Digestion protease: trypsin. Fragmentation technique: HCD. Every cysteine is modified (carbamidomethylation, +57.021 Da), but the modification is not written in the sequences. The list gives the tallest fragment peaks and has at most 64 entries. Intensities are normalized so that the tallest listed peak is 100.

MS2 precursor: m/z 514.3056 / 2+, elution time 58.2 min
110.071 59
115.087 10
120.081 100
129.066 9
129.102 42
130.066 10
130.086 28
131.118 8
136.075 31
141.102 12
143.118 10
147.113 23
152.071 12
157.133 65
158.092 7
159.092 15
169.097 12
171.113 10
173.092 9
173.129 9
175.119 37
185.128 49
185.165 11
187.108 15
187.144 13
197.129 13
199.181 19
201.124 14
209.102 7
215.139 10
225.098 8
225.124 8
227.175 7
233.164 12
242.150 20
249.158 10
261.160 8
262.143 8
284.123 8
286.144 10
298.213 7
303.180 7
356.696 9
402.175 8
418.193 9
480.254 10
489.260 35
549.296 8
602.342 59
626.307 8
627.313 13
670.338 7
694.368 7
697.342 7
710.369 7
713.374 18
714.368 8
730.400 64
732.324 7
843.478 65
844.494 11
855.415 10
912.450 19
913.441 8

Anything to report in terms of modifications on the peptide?
None.

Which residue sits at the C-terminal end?
Arginine, i.e. R.

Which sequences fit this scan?
ALLQLWQR
Probability correct: 0.99
Other candidates: n/a

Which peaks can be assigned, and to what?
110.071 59 ?
115.087 10 ?
120.081 100 ?
129.066 9 ?
129.102 42 ?
130.066 10 ?
130.086 28 ?
131.118 8 ?
136.075 31 ?
141.102 12 ?
143.118 10 ?
147.113 23 ?
152.071 12 ?
157.133 65 a2
158.092 7 y1-NH3
159.092 15 imm. W
169.097 12 ?
171.113 10 ?
173.092 9 ?
173.129 9 ?
175.119 37 y1
185.128 49 b2
185.165 11 ?
187.108 15 ?
187.144 13 ?
197.129 13 ?
199.181 19 ?
201.124 14 ?
209.102 7 ?
215.139 10 ?
225.098 8 ?
225.124 8 ?
227.175 7 ?
233.164 12 ?
242.150 20 ?
249.158 10 ?
261.160 8 ?
262.143 8 ?
284.123 8 ?
286.144 10 ?
298.213 7 b3
303.180 7 y2
356.696 9 ?
402.175 8 ?
418.193 9 ?
480.254 10 ?
489.260 35 y3
549.296 8 ?
602.342 59 y4
626.307 8 ?
627.313 13 ?
670.338 7 ?
694.368 7 ?
697.342 7 ?
710.369 7 ?
713.374 18 y5-NH3
714.368 8 ?
730.400 64 y5
732.324 7 ?
843.478 65 y6
844.494 11 ?
855.415 10 ?
912.450 19 ?
913.441 8 ?

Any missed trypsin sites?
Missed sites: 0.

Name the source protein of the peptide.
Nesprin-1 (SYNE1, Q8NF91, Homo sapiens), residues 7236 to 7243 (shared; other genes: 1).

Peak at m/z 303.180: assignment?
The annotation at m/z 303.180 is y2, which stands for the last 2 residues (QR), charge 1+.